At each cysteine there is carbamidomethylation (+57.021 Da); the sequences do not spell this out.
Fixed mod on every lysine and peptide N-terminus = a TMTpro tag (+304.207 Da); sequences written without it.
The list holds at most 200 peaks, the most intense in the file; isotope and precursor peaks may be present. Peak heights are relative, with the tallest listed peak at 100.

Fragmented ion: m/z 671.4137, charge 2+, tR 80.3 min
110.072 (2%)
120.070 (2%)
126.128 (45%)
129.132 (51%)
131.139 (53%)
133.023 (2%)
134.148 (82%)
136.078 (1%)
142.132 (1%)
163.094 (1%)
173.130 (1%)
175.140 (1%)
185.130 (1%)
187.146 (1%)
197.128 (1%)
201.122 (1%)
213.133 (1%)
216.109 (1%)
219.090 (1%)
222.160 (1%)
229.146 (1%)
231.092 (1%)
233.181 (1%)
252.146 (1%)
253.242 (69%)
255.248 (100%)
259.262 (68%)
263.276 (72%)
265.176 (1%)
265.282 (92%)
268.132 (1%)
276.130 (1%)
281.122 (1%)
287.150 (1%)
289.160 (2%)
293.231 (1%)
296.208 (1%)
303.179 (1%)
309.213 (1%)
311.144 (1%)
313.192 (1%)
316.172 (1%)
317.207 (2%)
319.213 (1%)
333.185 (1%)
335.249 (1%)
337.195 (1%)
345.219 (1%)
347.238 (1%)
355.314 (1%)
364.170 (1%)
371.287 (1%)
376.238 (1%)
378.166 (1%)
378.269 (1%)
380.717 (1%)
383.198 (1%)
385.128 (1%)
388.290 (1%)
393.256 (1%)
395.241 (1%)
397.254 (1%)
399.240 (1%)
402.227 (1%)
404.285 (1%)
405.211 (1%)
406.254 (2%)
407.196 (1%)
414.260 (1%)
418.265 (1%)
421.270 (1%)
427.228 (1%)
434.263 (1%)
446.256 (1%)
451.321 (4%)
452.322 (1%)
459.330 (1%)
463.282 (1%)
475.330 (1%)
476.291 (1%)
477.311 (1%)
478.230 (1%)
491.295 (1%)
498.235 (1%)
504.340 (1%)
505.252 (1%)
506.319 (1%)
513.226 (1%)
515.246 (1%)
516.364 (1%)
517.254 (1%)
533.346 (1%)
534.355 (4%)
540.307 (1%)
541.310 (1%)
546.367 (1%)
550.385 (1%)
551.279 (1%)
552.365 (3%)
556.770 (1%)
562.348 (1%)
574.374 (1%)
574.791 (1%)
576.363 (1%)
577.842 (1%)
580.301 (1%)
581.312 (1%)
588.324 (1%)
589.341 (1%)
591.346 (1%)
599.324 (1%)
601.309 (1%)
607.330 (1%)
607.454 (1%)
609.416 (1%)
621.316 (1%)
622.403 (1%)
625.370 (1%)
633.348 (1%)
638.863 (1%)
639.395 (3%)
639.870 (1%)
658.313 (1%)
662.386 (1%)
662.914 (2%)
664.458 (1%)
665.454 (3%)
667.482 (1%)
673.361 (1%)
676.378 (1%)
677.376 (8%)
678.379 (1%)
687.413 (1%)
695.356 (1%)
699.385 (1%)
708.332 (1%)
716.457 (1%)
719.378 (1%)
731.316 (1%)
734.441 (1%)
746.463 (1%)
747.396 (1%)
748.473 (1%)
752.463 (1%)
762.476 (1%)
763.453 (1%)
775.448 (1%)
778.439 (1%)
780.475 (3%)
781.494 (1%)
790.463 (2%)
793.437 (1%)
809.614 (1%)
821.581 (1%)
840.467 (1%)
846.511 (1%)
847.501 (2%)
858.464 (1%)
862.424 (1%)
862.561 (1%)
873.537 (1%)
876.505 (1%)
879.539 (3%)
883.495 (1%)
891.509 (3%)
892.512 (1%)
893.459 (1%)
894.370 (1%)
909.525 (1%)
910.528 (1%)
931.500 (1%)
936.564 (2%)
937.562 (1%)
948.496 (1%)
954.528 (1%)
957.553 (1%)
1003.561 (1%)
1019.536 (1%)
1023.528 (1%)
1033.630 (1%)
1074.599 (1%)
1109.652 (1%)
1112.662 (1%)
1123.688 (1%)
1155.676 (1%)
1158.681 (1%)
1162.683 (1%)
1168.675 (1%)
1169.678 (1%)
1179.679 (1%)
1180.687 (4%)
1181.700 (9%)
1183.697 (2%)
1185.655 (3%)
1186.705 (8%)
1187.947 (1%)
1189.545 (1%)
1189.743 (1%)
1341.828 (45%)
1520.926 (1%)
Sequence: TGVDLTK, 90%
Mods: only the fixed ones
Calculated mass: 1340.8161 Da
Intensity explained: 33%
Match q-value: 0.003
Precursor neutral mass: 1340.813 Da
Specificity: one end was not made by the enzyme
Residues whose order the peaks leave open: none
Annotated peaks: 126.128: tag reporter; 129.132: tag reporter; 131.139: tag reporter; 134.148: tag reporter; 378.269: a1; 406.254: b1; 451.321: y1; 452.322: y1 isotope; 463.282: b2; 534.355: a3; 552.365: y2; 562.348: b3; 665.454: y3; 677.376: b4; 678.379: b4 isotope; 762.476: y4-H2O; 763.453: y4-NH3; 780.475: y4; 790.463: b5; 879.539: y5; 891.509: b6; 892.512: b6 isotope; 936.564: y6; 937.562: y6 isotope

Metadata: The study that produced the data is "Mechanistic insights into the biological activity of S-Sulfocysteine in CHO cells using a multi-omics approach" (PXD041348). The sample under study is from Cricetulus griseus. Experimental condition: run type: fraction series; strain: CHO-K1 GS; material: cells; extract: tryptic peptides, high pH reversed-phase fraction; fraction: fraction 3. The protease used was trypsin. The data come from timsTOF Pro.